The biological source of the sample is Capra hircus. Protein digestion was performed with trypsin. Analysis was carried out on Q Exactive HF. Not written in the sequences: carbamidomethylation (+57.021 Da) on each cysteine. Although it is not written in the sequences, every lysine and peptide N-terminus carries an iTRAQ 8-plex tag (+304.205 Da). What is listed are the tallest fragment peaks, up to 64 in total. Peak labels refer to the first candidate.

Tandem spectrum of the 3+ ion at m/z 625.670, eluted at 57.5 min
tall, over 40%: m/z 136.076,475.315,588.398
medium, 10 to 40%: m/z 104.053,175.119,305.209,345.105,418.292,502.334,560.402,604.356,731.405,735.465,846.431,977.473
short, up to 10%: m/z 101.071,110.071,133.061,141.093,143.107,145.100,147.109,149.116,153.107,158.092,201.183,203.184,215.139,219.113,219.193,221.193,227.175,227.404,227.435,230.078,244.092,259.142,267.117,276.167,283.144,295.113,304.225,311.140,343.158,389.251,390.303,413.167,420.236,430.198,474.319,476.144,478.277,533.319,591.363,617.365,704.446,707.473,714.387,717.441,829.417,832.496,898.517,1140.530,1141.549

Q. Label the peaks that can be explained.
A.
ion	m/z
imm(Y)	136.076
b2	475.315
b3	588.398
b1	418.292
y4	502.334
imm(M)	104.053
y1	175.119
b4	735.465
y7	846.431
y6	731.405
y8	977.473
a3	560.402
int DND	345.105
y2	276.167
y3	389.251
a4	707.473
int DN	230.078
y5	617.365
y2-NH3	259.142
y1-NH3	158.092
y9	1140.530
int MDND	476.144
int YM-CO	267.117
int FY-CO	283.144
a1	390.303
int NDL	343.158
y7-NH3	829.417
y6-NH3	714.387
int FY	311.140
int IT	215.139
int YM	295.113
b5	898.517
int LI	227.175

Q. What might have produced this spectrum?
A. IGLFYMDNDLITR
Reliability: 0.99
Could also be: none

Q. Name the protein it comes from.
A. 26S proteasome non-ATPase regulatory subunit 6 (PSMD6, A0A8C2XSX9), residues 242 to 254.